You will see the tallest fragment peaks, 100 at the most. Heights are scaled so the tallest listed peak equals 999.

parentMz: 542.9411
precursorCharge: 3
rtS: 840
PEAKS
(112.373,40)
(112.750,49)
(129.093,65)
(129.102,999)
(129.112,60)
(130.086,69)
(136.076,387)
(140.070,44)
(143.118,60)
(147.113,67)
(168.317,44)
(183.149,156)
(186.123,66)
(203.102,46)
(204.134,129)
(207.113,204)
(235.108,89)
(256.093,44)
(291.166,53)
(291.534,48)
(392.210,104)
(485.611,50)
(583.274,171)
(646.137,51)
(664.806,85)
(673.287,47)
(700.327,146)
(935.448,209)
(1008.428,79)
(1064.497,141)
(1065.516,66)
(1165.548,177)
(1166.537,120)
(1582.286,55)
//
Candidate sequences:
- KVAYTEGSARGDTSGK, 99%
Modified residues: none
Mass error: +0.3 ppm
Cleavages seen: 9 of 15
Precursor neutral mass: 1625.801 Da
Order taken from the database: K1-V2, G7-D12
Peaks accounted for: 147.113 -> y1; 204.134 -> y2; 291.166 -> y3; 392.210 -> y4; 935.448 -> y10; 1064.497 -> y11; 1165.548 -> y12; 583.274 -> y12²⁺; 664.806 -> y13²⁺; 700.327 -> y14²⁺; 129.102 -> y1-H2O; 130.086 -> y1-NH3; 186.123 -> y2-H2O; 207.113 -> int AY-CO; 235.108 -> int AY; 129.112 -> immonium R; 136.076 -> immonium Y

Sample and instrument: Enzyme used for proteolysis: trypsin. Instrument: Q Exactive, HCD.